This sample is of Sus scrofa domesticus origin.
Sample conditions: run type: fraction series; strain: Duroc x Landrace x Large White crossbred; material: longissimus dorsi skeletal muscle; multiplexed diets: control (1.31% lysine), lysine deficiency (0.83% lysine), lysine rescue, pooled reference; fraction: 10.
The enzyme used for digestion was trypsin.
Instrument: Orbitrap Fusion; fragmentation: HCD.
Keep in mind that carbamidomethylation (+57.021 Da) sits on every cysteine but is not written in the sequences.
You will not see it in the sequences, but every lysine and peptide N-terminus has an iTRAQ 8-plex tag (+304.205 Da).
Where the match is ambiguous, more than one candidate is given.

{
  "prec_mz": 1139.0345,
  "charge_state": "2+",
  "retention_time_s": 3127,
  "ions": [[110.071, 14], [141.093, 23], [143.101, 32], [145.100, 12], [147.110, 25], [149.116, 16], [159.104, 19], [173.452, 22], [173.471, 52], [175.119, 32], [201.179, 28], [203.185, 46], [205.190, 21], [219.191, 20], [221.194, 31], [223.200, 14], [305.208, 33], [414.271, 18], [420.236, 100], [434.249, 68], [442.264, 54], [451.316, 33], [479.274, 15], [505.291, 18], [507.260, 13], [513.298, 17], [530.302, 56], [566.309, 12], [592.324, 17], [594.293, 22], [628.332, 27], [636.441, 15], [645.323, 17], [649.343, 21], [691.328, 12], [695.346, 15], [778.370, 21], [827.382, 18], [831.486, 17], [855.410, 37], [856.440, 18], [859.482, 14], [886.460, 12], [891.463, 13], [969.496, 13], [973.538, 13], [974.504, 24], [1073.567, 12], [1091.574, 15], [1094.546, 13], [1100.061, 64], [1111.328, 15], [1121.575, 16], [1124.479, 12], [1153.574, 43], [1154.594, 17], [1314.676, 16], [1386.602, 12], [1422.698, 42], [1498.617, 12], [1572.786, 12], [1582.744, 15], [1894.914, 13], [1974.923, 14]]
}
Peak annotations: y1 +R = 175.119 | y6 = 691.328 | y7 +S = 778.370 | y8 +L = 891.463 | y10 +YV = 1153.574 | y13 +PGD = 1422.698 | y14 +C = 1582.744 | b1 +D = 420.236 | b2 +S = 507.260 | b3 +S = 594.293 | b4 +T = 695.346 | b8 = 1124.479 | b10 +YV = 1386.602 | a2 = 479.274 | a3 = 566.309 | internal PGDYVL = 645.323
Putative IDs: {"DSSTCPGDYVLSVSENSR": "99%"}
PTMs: only the fixed ones
Molecular formula: C86[13C]7H149N26[15N]O37S
Theoretical neutral mass: 2276.0534 Da
Precursor mass error: +0.5 ppm
From protein: Crk-like protein (CRKL, A0A0B8RTT8)
Taxon: Sus scrofa
Precursor neutral mass: 2276.054 Da
Residues whose order the peaks leave open: P6-D8, Y9-V10, V13-S17